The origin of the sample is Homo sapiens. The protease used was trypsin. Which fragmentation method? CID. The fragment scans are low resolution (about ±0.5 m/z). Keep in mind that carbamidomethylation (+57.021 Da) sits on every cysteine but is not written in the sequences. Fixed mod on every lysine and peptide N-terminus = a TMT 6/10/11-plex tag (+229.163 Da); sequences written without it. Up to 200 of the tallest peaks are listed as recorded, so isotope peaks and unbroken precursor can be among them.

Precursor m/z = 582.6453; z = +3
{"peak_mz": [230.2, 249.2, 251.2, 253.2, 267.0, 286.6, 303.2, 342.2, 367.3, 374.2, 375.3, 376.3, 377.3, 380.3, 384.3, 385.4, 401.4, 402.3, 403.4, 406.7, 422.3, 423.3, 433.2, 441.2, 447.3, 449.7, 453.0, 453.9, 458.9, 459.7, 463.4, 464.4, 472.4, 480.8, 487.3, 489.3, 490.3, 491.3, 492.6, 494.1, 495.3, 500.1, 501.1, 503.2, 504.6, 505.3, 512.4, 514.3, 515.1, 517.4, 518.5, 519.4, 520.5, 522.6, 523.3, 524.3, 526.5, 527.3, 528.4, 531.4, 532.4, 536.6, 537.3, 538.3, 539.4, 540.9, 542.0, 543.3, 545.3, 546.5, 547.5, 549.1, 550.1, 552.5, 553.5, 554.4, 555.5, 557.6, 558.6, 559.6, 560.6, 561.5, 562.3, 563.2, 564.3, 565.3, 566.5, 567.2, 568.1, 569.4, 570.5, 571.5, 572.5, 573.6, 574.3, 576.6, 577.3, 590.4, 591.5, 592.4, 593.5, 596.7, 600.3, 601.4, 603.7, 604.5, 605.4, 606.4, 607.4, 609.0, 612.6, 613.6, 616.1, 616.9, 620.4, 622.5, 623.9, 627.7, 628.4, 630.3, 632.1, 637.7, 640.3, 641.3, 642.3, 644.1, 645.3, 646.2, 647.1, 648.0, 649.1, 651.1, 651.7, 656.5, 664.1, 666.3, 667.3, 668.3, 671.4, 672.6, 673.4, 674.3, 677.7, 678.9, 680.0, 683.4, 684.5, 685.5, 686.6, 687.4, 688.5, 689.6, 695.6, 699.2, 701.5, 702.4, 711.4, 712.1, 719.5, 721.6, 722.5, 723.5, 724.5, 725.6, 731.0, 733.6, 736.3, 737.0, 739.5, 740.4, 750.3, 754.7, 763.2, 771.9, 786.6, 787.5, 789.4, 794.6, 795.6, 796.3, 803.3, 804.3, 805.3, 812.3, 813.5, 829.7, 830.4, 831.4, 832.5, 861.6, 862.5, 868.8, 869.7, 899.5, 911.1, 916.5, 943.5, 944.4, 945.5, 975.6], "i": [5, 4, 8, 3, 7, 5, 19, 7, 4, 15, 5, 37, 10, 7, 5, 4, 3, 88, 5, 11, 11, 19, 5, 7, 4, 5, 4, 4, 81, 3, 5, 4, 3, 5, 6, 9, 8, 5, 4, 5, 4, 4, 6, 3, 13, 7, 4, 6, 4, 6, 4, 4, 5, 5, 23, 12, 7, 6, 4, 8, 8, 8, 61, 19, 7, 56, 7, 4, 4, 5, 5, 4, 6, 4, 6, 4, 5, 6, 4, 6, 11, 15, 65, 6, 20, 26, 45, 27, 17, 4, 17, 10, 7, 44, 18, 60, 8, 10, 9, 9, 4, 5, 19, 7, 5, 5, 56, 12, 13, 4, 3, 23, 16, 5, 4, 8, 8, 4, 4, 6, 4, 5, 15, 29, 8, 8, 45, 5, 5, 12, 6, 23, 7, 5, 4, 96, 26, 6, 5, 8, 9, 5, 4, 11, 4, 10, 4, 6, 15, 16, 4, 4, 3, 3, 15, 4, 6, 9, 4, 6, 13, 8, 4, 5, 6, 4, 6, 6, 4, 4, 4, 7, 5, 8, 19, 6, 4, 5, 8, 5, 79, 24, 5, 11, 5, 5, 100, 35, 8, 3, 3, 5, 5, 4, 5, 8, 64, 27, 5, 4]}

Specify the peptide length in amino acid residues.
12 residues.

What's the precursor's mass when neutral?
Evaluating 3 × (m/z − 1.00728) gives 1744.914 Da.

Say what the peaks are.
303.2: y2
374.2: y3
375.3: y3 M+1
402.3: y6²⁺
458.9: y7²⁺
523.3: y8²⁺
537.3: y4
538.3: y4 M+1
540.9: b7²⁺
573.6: y9²⁺
576.6: parent-H2O³⁺
600.3: b3
601.4: b3 M+1
605.4: b8²⁺
666.3: y5
667.3: y5 M+1
673.4: a4
683.4: b4-H2O
684.5: b4-H2O M+1
701.5: b4
702.4: b4 M+1
722.5: b10²⁺
786.6: b11²⁺
803.3: y6
804.3: y6 M+1
830.4: b5
831.4: b5 M+1
916.5: y7
943.5: b6
944.4: b6 M+1

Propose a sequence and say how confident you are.
AWLTEIHEYAQR
Confidence: confident, 99%

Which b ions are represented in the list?
b3, b4, b5, b6, b7, b8, b10 and b11.

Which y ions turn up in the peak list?
y2, y3, y4, y5, y6, y7, y8 and y9.

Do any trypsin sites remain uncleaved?
No, none.

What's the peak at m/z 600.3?
It is b3 at m/z 600.3: the first 3 residues (AWL), charge 1+.